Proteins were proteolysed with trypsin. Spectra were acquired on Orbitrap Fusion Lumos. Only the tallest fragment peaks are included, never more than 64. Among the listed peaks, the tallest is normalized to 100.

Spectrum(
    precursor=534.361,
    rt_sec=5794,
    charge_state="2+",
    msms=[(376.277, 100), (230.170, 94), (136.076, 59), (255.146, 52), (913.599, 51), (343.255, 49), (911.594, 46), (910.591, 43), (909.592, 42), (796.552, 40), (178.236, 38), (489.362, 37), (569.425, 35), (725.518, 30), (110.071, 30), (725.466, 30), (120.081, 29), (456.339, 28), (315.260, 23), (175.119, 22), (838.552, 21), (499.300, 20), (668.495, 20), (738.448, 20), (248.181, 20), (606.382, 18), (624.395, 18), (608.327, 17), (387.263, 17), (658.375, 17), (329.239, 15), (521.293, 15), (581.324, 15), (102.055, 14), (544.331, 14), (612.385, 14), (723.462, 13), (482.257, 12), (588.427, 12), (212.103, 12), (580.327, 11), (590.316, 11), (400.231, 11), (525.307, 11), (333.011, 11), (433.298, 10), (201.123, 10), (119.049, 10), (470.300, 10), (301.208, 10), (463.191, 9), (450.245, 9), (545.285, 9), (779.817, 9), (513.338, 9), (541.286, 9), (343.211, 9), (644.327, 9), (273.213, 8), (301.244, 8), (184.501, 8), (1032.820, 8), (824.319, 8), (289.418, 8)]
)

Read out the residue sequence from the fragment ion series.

The precursor ion (m/z 534.361, charge 2+) has a neutral mass of 1066.707 Da.

The y ions, taken from the C-terminus, build up from water plus a proton (19.018):
y1 175.119: +156.101 = R
y3 343.211: +168.092 = a gap, perhaps A + P
y4 400.231: +57.020 = G
y5 499.300: +99.069 = V
y6 612.385: +113.085 = L/I
y7 725.466: +113.081 = L/I
Mass difference, last y ion to MH+: 342.25 = L/I with the terminal +229.16

b series | from N-terminus | start H+ (1.007):
b1 343.255: +342.248 = L/I with the terminal +229.16
b2 456.339: +113.084 = L/I
b3 569.425: +113.086 = L/I
b4 668.495: +99.070 = V
b5 725.518: +57.023 = G
b6 796.552: +71.034 = A
Spacing between the final b ion and MH+ minus water: 253.15 = a gap, perhaps P + R

b 796.552 plus y 175.119 differs from the neutral mass plus two protons by 97.05 = P

Matched to [+229.1629]-LLLVGAPR, 1066.707 Da calc. The masses do not tell L from I, so that choice is not read from the ladders.

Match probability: 99%
What each peak is:
| m/z | ion |
|---|---|
| 175.119 | y1 |
| 343.211 | y3 |
| 400.231 | y4 |
| 499.300 | y5 |
| 612.385 | y6 |
| 725.466 | y7 |
| 343.255 | b1 |
| 456.339 | b2 |
| 569.425 | b3 |
| 668.495 | b4 |
| 725.518 | b5 |
| 796.552 | b6 |
| 255.146 | y2-17 |
| 315.260 | a1 |
| 230.170 | whole tag |